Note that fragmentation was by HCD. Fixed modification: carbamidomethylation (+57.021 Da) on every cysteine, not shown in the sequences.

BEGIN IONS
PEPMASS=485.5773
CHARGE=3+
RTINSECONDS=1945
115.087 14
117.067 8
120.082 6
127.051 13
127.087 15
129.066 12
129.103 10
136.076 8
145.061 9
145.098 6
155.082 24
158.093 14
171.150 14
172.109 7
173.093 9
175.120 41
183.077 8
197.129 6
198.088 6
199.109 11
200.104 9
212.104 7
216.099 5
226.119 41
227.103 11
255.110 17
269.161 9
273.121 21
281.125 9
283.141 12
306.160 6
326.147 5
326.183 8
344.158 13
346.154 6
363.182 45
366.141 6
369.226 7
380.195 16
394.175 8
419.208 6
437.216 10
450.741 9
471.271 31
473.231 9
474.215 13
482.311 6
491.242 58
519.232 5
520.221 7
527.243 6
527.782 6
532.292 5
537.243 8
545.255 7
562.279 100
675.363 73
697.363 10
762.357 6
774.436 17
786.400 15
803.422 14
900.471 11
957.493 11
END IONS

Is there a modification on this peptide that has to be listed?
No modifications to list.

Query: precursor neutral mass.
The calculation (m/z − 1.00728) × 3 returns 1453.710 Da.

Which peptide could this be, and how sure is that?
GSQAGPGPQLAQGMR [very high]

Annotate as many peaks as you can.
175.120	y1 +R
306.160	y2 +M
363.182	y3 +G
491.242	y4 +Q
562.279	y5 +A
675.363	y6 +L
803.422	y7 +Q
900.471	y8 +P
450.741	y8^2
957.493	y9 +G
527.782	y10^2 +P
145.061	b2 +GS
273.121	b3 +Q
344.158	b4 +A
158.093	y1-NH3
346.154	y3-NH3
473.231	y4-H2O
474.215	y4-NH3
545.255	y5-NH3
786.400	y7-NH3
127.051	b2-H2O
255.110	b3-H2O
326.147	b4-H2O
537.243	b7-H2O
762.357	b9-H2O
117.067	a2
127.087	internal-GP-CO
129.066	internal-AG
155.082	internal-GP
172.109	internal-QA-CO
198.088	internal-SQ-H2O
200.104	internal-QA
212.104	internal-GPG
216.099	internal-SQ
226.119	internal-PQ
283.141	internal-GPQ
380.195	internal-PGPQ

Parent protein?
Dynein axonemal assembly factor 8 (DNAAF8, Q8IYS4), residues 355 to 369.

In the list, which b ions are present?
b2, b3 and b4.